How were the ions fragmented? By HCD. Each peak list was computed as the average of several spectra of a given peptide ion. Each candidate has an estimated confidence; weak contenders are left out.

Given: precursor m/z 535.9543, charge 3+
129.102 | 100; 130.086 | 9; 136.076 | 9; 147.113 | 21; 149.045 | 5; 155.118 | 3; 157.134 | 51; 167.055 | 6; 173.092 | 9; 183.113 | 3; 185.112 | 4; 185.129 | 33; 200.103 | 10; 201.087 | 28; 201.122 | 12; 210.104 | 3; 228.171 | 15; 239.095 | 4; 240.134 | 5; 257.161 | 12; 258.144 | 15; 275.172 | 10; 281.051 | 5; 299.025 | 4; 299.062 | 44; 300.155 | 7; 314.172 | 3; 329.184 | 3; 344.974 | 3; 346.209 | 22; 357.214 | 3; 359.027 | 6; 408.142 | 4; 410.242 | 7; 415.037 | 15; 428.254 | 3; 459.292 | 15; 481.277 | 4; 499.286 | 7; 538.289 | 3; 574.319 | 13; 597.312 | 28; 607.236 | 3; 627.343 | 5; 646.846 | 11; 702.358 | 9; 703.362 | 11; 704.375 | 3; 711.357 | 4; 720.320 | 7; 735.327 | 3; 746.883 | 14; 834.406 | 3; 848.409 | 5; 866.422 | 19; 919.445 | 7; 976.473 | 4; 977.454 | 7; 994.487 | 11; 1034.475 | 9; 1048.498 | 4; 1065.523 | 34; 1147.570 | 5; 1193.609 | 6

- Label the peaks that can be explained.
  147.113 -> y1+ +K | 275.172 -> y2+ +Q | 346.209 -> y3+ +A | 459.292 -> y4+ +I | 574.319 -> y5+ +D | 703.362 -> y6+ +E | 866.422 -> y7+ +Y | 994.487 -> y8+ +Q | 1065.523 -> y9+ +A | 1193.609 -> y10+ +K | 597.312 -> y10++ | 646.846 -> y11++ +V | 711.357 -> y12++ +E | 746.883 -> y13++ +A | 185.129 -> b2+ +IA | 314.172 -> b3+ +E | 1147.570 -> b10+ | 129.102 -> y1-H2O+ | 130.086 -> y1-NH3+ | 257.161 -> y2-H2O+ | 258.144 -> y2-NH3+ | 329.184 -> y3-NH3+ | 848.409 -> y7-H2O+ | 976.473 -> y8-H2O+ | 977.454 -> y8-NH3+ | 1048.498 -> y9-NH3+ | 702.358 -> y12-H2O++ | 157.134 -> a2+ | 173.092 -> int AE-CO | 200.103 -> int AQ | 201.087 -> int AE | 228.171 -> int VK | 300.155 -> int AEV | 357.214 -> int EVK | 408.142 -> int YED | 428.254 -> int AEVK | 136.076 -> imm(Y) | 704.375 -> y6+ M+1

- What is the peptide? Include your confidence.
  IAEVKAQYEDIAQK
Assignment confidence: 99%
Other possibilities: none

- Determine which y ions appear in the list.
  y1, y2, y3, y4, y5, y6, y7, y8, y9, y10, y11, y12 and y13.